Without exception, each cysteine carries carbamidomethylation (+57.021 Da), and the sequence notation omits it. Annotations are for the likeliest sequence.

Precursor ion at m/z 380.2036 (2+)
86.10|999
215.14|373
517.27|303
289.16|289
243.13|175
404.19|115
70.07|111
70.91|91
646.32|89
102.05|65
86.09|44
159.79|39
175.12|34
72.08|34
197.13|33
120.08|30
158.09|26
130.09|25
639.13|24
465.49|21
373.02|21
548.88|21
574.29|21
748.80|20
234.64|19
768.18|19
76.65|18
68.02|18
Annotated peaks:
mz,ion
175.12,y1 +R
289.16,y3 +GG
404.19,y4 +D
517.27,y5 +L
646.32,y6 +E
243.13,b2 +LE
158.09,y1-NH3
215.14,a2
86.10,immonium L/I
102.05,immonium E
Suggested sequence: LELDGGR (99%)
Mods: none; Chemical formula: C31H54N10O12; Calculated monoisotopic mass: 758.3923 Da; Bond coverage: 5 of 6; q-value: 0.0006; Protein match: Neurexin-3 (NRXN3, Q9Y4C0); Organism: Homo sapiens; Neutral mass: 758.393 Da; Order taken from the database: none

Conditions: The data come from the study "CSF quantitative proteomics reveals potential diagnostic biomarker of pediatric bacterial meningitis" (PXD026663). The biological source of the sample is Homo sapiens. Conditions of this sample: material: cerebrospinal fluid. Cleaved with trypsin. Spectra from Q Exactive. The peak lists were processed by MaxQuant, which moves fragments of known charge to their 1+ m/z.